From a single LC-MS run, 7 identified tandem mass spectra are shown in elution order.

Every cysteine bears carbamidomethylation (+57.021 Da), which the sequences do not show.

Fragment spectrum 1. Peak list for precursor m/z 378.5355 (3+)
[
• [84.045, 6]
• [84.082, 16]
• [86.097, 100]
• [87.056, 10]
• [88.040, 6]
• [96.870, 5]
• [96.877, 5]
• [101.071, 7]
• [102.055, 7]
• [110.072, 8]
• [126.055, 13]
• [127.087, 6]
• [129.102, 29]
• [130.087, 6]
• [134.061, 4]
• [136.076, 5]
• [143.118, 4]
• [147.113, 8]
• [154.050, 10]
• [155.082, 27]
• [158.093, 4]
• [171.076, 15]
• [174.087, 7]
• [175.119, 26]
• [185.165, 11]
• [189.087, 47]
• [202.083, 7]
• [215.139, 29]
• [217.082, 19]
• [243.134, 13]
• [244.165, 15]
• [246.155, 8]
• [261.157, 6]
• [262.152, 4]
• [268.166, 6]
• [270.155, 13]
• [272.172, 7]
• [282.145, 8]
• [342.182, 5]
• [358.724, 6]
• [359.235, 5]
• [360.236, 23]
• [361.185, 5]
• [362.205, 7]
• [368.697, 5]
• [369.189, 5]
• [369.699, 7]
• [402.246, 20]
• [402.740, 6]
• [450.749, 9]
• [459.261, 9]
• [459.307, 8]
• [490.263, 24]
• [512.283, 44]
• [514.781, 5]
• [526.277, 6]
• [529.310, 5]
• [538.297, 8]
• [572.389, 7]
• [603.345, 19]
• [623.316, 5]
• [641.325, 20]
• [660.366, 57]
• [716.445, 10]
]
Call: SENSGSLVGKR [secure, 99%]
Molecular formula: C45H80N16O18
Explained peaks: 175.119 -> y1 +R; 360.236 -> y3 +GK; 459.307 -> y4 +V; 572.389 -> y5 +L; 716.445 -> y7 +GS; 358.724 -> y7^2+; 402.246 -> y8^2+ +S; 459.261 -> y9^2+ +N; 217.082 -> b2 +SE; 158.093 -> y1-17; 450.749 -> y9-17^2+; 514.781 -> y10-18^2+; 189.087 -> a2; 84.045 -> imm(E-18); 84.082 -> imm(K-17); 86.097 -> imm(L/I); 87.056 -> imm(N); 102.055 -> imm(E)

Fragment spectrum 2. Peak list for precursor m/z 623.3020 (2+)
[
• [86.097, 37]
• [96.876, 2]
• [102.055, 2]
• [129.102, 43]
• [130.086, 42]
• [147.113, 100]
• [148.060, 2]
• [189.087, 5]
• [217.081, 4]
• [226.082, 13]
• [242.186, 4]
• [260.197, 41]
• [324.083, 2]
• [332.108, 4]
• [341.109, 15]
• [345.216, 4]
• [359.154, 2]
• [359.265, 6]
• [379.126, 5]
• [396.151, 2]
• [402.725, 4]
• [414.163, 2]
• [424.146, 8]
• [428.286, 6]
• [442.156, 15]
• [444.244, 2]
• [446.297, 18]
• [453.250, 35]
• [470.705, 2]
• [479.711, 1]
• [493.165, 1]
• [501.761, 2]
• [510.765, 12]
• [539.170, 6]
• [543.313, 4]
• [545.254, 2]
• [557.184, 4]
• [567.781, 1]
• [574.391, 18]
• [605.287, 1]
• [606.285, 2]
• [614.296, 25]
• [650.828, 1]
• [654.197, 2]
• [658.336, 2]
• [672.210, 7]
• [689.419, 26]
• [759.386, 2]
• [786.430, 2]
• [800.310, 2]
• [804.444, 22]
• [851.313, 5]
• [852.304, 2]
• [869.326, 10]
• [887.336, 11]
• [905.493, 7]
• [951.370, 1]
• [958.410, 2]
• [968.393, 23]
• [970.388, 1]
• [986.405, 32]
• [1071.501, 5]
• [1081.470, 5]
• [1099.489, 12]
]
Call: [Gln->pyro-Glu]-QNDTDDKSVIK [secure, 99%]
Molecular formula: C51H84N14O22
Explained peaks: 147.113 -> y1 +K; 260.197 -> y2 +I; 359.265 -> y3 +V; 446.297 -> y4 +S; 574.391 -> y5 +K; 689.419 -> y6 +D; 345.216 -> y6^2+; 804.444 -> y7 +D; 402.725 -> y7^2+; 905.493 -> y8 +T; 453.250 -> y8^2+; 510.765 -> y9^2+ +D; 567.781 -> y10^2+ +N; 226.082 -> b2 +[Gln->pyro-Glu]-QN; 341.109 -> b3 +D; 442.156 -> b4 +T; 557.184 -> b5 +D; 672.210 -> b6 +D; 800.310 -> b7 +K; 887.336 -> b8 +S; 986.405 -> b9 +V; 1099.489 -> b10 +I; 129.102 -> y1-18; 130.086 -> y1-17; 242.186 -> y2-18; 428.286 -> y4-18; 786.430 -> y7-18; 444.244 -> y8-18^2+; 501.761 -> y9-18^2+; 324.083 -> b3-17; 424.146 -> b4-18; 539.170 -> b5-18; 654.197 -> b6-18; 869.326 -> b8-18; 968.393 -> b9-18; 1081.470 -> b10-18; 414.163 -> a4; 958.410 -> a9; 1071.501 -> a10; 614.296 -> prec-18^2+; 189.087 -> int(DT-28); 217.081 -> int(DT); 332.108 -> int(DTD); 359.154 -> int(DDK); 86.097 -> imm(L/I)

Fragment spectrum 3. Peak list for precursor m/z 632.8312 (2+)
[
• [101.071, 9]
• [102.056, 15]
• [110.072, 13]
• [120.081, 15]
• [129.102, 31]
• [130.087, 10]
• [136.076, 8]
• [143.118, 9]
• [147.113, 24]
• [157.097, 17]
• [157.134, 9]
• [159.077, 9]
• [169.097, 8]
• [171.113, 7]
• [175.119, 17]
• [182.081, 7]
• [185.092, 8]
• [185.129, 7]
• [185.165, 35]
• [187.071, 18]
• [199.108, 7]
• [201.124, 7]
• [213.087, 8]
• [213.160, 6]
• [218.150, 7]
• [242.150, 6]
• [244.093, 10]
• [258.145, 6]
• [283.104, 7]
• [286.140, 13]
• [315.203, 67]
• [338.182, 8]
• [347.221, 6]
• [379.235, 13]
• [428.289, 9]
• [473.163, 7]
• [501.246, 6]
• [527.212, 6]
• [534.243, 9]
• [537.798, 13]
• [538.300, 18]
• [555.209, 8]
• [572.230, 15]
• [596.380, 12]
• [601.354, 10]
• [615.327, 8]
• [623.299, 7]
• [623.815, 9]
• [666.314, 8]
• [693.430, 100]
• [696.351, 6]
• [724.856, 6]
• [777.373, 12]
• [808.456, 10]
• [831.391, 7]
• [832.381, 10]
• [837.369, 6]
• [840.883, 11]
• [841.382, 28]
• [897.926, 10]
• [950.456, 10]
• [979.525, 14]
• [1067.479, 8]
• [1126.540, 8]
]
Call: VGEGNDPPALPAK [secure, 99%]
Molecular formula: C55H89N15O19
Explained peaks: 147.113 -> y1 +K; 218.150 -> y2 +A; 315.203 -> y3 +P; 428.289 -> y4 +L; 596.380 -> y6 +PA; 693.430 -> y7 +P; 347.221 -> y7^2+; 808.456 -> y8 +D; 979.525 -> y10 +GN; 157.097 -> b2 +VG; 286.140 -> b3 +E; 572.230 -> b6 +GND; 837.369 -> b9 +PPA; 950.456 -> b10 +L; 130.087 -> y1-17; 201.124 -> y2-17; 555.209 -> b6-17; 129.102 -> a2; 258.145 -> a3; 157.134 -> int(AL-28); 159.077 -> int(GE-28); 169.097 -> int(PA); 185.092 -> int(DP-28); 185.129 -> int(AL); 187.071 -> int(GE); 213.087 -> int(DP); 244.093 -> int(GEG); 379.235 -> int(PPAL); 102.056 -> imm(E)

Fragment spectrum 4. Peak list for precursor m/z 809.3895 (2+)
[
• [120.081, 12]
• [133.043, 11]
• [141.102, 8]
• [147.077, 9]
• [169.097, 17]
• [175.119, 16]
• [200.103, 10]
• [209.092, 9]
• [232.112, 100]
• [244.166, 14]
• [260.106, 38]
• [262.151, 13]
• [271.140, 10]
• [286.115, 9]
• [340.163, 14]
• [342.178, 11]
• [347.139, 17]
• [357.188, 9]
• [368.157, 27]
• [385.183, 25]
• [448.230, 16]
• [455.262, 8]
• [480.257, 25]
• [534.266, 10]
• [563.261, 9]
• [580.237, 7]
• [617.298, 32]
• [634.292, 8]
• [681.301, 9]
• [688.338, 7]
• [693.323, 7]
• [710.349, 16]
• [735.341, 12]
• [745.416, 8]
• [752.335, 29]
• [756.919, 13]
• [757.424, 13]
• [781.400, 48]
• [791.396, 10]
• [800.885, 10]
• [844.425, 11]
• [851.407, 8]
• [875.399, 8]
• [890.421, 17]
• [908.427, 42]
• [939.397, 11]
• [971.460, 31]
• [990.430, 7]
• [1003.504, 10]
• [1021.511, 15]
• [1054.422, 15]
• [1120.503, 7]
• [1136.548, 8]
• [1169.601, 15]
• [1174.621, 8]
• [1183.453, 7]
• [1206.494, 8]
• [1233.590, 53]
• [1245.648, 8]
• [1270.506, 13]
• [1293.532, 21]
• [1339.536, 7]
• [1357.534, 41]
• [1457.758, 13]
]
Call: VGGGNPDLGVAM[Oxidation]ASSNR [secure, 99%]
Molecular formula: C64H108N22O25S
Explained peaks: 175.119 -> y1 +R; 534.266 -> y5; 681.301 -> y6 +M[Oxidation]; 752.335 -> y7 +A; 851.407 -> y8 +V; 908.427 -> y9 +G; 1021.511 -> y10 +L; 1136.548 -> y11 +D; 1233.590 -> y12 +P; 617.298 -> y12^2+; 271.140 -> b4; 385.183 -> b5 +N; 710.349 -> b8 +PDL; 688.338 -> y7-64; 844.425 -> y9-64; 890.421 -> y9-18; 1003.504 -> y10-18; 368.157 -> b5-17; 580.237 -> b7-17; 693.323 -> b8-17; 357.188 -> a5; 286.115 -> int(GGGN)

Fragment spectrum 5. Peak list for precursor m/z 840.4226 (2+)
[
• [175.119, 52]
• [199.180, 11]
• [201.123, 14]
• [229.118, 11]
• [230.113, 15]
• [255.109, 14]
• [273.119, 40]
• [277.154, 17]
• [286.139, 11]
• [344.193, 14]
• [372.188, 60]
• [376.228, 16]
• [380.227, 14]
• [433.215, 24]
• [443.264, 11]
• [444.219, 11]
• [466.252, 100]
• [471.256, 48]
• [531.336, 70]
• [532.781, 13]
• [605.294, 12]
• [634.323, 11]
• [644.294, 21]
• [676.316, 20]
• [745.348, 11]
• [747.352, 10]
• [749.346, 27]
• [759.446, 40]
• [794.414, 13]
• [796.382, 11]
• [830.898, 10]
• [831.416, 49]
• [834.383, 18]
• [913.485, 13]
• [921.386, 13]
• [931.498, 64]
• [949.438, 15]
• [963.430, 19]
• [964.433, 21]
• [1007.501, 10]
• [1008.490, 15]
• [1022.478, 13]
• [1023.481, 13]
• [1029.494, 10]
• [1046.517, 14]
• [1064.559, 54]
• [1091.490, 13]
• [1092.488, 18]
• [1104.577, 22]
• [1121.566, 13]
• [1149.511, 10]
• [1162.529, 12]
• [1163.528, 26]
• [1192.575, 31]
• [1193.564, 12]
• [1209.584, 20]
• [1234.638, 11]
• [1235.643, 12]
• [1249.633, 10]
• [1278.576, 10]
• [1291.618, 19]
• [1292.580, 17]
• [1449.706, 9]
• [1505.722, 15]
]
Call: GSQVVYDGDLDSLRR [secure, 99%]
Molecular formula: C70H114N22O26
Explained peaks: 175.119 -> y1 +R; 531.336 -> y4 +SLR; 759.446 -> y6 +LD; 931.498 -> y8 +GD; 466.252 -> y8^2+; 1046.517 -> y9 +D; 1209.584 -> y10 +Y; 605.294 -> y10^2+; 273.119 -> b3 +GSQ; 372.188 -> b4 +V; 471.256 -> b5 +V; 634.323 -> b6 +Y; 749.346 -> b7 +D; 921.386 -> b9 +GD; 1149.511 -> b11 +LD; 1505.722 -> b14 +SLR; 913.485 -> y8-18; 1029.494 -> y9-17; 1291.618 -> y11-17; 255.109 -> b3-18; 344.193 -> a4; 443.264 -> a5; 831.416 -> prec-18^2+; 201.123 -> int(SL)
Probably co-isolated: DLGTEAQESAGWGSNR (2+, m/z 839.38): 229.118 -> b2; 286.139 -> b3; 433.215 -> y4; 676.316 -> y6; 747.352 -> y7; 834.383 -> y8; 963.430 -> y9; 1091.490 -> y10; 1162.529 -> y11

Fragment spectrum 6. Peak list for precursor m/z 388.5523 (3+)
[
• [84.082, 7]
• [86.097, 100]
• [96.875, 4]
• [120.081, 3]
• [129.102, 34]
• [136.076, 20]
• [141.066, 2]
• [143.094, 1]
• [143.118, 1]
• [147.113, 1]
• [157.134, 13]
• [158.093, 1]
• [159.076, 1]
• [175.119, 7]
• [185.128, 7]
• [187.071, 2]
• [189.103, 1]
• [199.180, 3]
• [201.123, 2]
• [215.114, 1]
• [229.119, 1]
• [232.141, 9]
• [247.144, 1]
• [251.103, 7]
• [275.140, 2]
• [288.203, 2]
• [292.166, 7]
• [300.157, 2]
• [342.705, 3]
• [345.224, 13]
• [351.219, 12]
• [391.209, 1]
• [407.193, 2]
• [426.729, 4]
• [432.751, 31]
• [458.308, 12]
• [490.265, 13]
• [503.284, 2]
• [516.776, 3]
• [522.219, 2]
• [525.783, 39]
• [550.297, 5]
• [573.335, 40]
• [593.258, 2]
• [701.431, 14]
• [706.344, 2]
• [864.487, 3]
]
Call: IADYKDILGR [secure, 99%]
Molecular formula: C52H86N14O16
Explained peaks: 175.119 -> y1 +R; 232.141 -> y2 +G; 345.224 -> y3 +L; 458.308 -> y4 +I; 573.335 -> y5 +D; 701.431 -> y6 +K; 351.219 -> y6^2+; 864.487 -> y7 +Y; 432.751 -> y7^2+; 490.265 -> y8^2+ +D; 525.783 -> y9^2+ +A; 185.128 -> b2 +IA; 300.157 -> b3 +D; 706.344 -> b6 +YKD; 158.093 -> y1-17; 215.114 -> y2-17; 342.705 -> y6-17^2+; 516.776 -> y9-18^2+; 157.134 -> a2; 159.076 -> int(AD-28); 187.071 -> int(AD); 201.123 -> int(DI-28); 229.119 -> int(DI); 292.166 -> int(YK); 407.193 -> int(DYK); 522.219 -> int(DYKD); 84.082 -> imm(K-17); 86.097 -> imm(L/I); 136.076 -> imm(Y)

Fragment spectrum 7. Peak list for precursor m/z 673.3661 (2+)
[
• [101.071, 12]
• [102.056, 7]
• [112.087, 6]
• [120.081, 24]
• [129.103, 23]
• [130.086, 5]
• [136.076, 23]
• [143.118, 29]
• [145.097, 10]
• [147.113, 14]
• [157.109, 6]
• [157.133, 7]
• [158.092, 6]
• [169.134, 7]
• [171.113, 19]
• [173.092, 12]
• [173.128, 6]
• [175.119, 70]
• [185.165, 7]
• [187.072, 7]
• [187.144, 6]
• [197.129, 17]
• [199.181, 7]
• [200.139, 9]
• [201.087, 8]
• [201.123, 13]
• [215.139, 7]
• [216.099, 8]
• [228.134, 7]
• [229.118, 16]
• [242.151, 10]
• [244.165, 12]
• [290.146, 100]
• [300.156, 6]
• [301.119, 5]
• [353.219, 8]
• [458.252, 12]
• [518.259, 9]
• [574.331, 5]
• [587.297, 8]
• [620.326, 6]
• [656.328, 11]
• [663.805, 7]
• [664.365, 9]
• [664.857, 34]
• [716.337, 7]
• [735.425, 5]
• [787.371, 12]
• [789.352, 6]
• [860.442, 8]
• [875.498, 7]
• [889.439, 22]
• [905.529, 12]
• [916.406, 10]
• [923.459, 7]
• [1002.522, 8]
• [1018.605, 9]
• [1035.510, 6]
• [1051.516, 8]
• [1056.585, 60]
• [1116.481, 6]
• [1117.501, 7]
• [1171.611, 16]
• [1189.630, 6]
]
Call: RSVPQIFIDDR [probable, 90%]
Molecular formula: C59H96N18O18
Explained peaks: 175.119 -> y1 +R; 290.146 -> y2 +D; 518.259 -> y4 +ID; 1189.630 -> y10; 1056.585 -> b9; 1171.611 -> b10 +D; 157.109 -> y1-18; 158.092 -> y1-17; 889.439 -> y7-17; 664.365 -> prec-18^2+; 664.857 -> prec-17^2+; 169.134 -> int(VP-28); 197.129 -> int(VP); 201.123 -> int(ID-28); 229.118 -> int(ID); 242.151 -> int(QI); 101.071 -> imm(Q); 112.087 -> imm(R-17); 120.081 -> imm(F)

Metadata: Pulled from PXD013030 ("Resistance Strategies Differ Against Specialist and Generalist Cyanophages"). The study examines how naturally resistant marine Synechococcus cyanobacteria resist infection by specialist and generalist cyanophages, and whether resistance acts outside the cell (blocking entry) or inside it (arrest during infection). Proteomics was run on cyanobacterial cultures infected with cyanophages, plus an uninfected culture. Sample details: organism: Synechococcus; treatment: cyanophage infection. Proteolytic enzyme: trypsin. The spectra come from Q Exactive, and fragmentation was by HCD.